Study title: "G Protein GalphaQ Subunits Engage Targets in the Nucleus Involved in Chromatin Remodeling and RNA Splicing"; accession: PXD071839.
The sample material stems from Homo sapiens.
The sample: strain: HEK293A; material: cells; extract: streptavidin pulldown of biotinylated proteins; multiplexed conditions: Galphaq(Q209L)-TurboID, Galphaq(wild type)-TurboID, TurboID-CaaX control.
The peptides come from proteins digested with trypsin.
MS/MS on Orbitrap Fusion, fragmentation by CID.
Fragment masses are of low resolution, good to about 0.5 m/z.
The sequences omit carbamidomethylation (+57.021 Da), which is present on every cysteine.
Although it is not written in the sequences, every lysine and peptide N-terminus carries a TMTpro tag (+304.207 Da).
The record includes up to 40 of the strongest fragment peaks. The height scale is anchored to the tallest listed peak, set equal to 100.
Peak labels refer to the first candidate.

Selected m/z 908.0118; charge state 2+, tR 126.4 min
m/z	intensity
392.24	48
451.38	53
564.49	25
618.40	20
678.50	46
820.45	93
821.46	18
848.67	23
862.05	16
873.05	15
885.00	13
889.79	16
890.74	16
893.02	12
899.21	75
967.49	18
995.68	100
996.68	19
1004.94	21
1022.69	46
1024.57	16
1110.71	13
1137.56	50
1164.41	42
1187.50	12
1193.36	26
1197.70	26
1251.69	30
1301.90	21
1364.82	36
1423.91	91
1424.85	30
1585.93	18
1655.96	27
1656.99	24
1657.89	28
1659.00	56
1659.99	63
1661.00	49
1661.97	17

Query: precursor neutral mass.
(m/z − 1.00728) × 2 = 1814.009 Da.

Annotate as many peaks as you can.
mz,ion
451.38,y1 +K
564.49,y2 +L
678.50,y3 +N
848.67,y5 +GI
995.68,y6 +F
1110.71,y7 +D
1197.70,y8 +S
1423.91,y10 +PE
392.24,b1 +S
618.40,b3 +PE
820.45,b5 +SD
967.49,b6 +F
1024.57,b7 +G
1137.56,b8 +I
1251.69,b9 +N
1364.82,b10 +L
899.21,parent-H2O++
821.46,b5 isotope
996.68,y6 isotope
1424.85,y10 isotope

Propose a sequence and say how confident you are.
SPESDFGINLK
Estimated probability: 99%